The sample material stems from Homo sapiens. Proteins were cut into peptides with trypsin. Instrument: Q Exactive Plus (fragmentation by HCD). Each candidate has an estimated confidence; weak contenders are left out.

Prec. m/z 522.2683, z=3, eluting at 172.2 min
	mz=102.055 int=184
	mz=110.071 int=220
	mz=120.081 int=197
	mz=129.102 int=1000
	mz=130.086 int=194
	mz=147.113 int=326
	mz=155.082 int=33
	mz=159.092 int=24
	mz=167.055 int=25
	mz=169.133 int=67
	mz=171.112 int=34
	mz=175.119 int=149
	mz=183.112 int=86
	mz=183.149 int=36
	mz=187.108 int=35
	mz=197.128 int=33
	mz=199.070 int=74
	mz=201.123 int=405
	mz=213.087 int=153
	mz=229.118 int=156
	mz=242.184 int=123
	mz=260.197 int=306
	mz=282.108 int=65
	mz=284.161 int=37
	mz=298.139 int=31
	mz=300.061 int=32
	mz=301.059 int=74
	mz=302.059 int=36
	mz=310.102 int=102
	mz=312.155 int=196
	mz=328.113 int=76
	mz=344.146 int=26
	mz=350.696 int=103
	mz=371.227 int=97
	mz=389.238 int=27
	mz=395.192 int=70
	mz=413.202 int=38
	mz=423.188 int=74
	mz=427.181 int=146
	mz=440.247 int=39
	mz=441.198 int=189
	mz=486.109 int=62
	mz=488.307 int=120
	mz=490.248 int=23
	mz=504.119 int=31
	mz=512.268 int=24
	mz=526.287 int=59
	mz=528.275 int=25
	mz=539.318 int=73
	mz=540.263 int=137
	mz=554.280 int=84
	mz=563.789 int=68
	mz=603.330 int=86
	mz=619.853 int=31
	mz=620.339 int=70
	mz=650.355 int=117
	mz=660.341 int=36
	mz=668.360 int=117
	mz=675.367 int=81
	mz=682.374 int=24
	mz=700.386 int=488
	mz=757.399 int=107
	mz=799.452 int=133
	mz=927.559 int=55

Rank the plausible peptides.
VES(+79.97)EIKVPDVELK
How sure: 99%

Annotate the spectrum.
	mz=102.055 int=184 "E immonium"
	mz=110.071 int=220 "unassigned"
	mz=120.081 int=197 "unassigned"
	mz=129.102 int=1000 "y1-H2O"
	mz=130.086 int=194 "y1-NH3"
	mz=147.113 int=326 "y1"
	mz=155.082 int=33 "unassigned"
	mz=159.092 int=24 "unassigned"
	mz=167.055 int=25 "unassigned"
	mz=169.133 int=67 "int(VP-CO)"
	mz=171.112 int=34 "unassigned"
	mz=175.119 int=149 "unassigned"
	mz=183.112 int=86 "unassigned"
	mz=183.149 int=36 "unassigned"
	mz=187.108 int=35 "unassigned"
	mz=197.128 int=33 "int(VP)"
	mz=199.070 int=74 "unassigned"
	mz=201.123 int=405 "a2"
	mz=213.087 int=153 "int(PD)"
	mz=229.118 int=156 "b2"
	mz=242.184 int=123 "y2-H2O"
	mz=260.197 int=306 "y2"
	mz=282.108 int=65 "unassigned"
	mz=284.161 int=37 "unassigned"
	mz=298.139 int=31 "b3-H3PO4"
	mz=300.061 int=32 "unassigned"
	mz=301.059 int=74 "unassigned"
	mz=302.059 int=36 "unassigned"
	mz=310.102 int=102 "unassigned"
	mz=312.155 int=196 "int(VPD)"
	mz=328.113 int=76 "unassigned"
	mz=344.146 int=26 "int(DVE)"
	mz=350.696 int=103 "y6²⁺"
	mz=371.227 int=97 "y3-H2O"
	mz=389.238 int=27 "y3"
	mz=395.192 int=70 "unassigned"
	mz=413.202 int=38 "unassigned"
	mz=423.188 int=74 "unassigned"
	mz=427.181 int=146 "b4-H3PO4"
	mz=440.247 int=39 "int(KVPD)"
	mz=441.198 int=189 "int(PDVE)"
	mz=486.109 int=62 "unassigned"
	mz=488.307 int=120 "y4"
	mz=490.248 int=23 "unassigned"
	mz=504.119 int=31 "unassigned"
	mz=512.268 int=24 "unassigned"
	mz=526.287 int=59 "unassigned"
	mz=528.275 int=25 "unassigned"
	mz=539.318 int=73 "unassigned"
	mz=540.263 int=137 "b5-H3PO4"
	mz=554.280 int=84 "int(PDVEL)"
	mz=563.789 int=68 "unassigned"
	mz=603.330 int=86 "y5"
	mz=619.853 int=31 "y11-H3PO4²⁺"
	mz=620.339 int=70 "unassigned"
	mz=650.355 int=117 "unassigned"
	mz=660.341 int=36 "unassigned"
	mz=668.360 int=117 "b6-H3PO4"
	mz=675.367 int=81 "unassigned"
	mz=682.374 int=24 "y6-H2O"
	mz=700.386 int=488 "y6"
	mz=757.399 int=107 "unassigned"
	mz=799.452 int=133 "y7"
	mz=927.559 int=55 "unassigned"

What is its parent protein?
Neuroblast differentiation-associated protein AHNAK (AHNAK, Q09666), residues 843 to 855.

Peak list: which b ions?
b2.

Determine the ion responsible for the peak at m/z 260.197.
m/z 260.197, ion y2, the last 2 residues (LK), charge 1+.